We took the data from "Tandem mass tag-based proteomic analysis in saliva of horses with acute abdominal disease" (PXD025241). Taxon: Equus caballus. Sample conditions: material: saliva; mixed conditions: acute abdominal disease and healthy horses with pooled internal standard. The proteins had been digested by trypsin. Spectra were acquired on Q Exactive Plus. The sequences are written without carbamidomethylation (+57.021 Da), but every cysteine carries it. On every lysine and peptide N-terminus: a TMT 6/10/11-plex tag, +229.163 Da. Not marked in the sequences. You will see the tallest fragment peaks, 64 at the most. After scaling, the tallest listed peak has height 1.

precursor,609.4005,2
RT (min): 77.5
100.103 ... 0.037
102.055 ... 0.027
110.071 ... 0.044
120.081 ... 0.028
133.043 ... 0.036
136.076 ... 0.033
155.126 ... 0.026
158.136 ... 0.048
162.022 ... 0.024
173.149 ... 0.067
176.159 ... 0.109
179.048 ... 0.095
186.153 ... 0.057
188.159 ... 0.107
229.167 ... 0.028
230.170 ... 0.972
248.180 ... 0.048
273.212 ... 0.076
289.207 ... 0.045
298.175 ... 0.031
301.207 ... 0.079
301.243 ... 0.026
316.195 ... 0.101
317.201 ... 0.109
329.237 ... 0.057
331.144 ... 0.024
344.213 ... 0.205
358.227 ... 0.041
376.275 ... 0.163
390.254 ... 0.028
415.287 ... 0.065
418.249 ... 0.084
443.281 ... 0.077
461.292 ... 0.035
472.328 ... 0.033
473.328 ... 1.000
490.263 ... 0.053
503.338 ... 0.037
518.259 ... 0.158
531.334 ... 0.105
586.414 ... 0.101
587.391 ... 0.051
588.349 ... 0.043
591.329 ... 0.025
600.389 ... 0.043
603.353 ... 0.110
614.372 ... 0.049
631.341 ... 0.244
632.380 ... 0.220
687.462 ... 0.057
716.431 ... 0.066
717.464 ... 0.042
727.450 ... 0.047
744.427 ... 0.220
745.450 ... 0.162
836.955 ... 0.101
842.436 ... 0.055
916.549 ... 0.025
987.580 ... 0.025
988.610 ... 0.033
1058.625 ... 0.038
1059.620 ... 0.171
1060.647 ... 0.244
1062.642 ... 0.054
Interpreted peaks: 376.275 y1 +K; 473.328 y2 +P; 586.414 y3 +L; 687.462 y4 +T; 317.201 b1 +S; 418.249 b2 +T; 531.334 b3 +L; 632.380 b4 +T; 614.372 b4-H2O; 727.450 b5-H2O; 289.207 a1; 390.254 a2; 503.338 a3; 600.389 precursor-H2O(2+); 230.170 cleaved tag
Suggested sequence: STLTLPK
Estimated confidence: 90%
Calculated monoisotopic mass: 1216.7797 Da | Precursor error: +5.6 ppm | Matched intensity: 46% | Bond coverage: 6 of 6 | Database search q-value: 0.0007 | Neutral mass: 1216.786 Da | Peptide ends: one end was not made by the enzyme | Order not fixed by the main ion series: none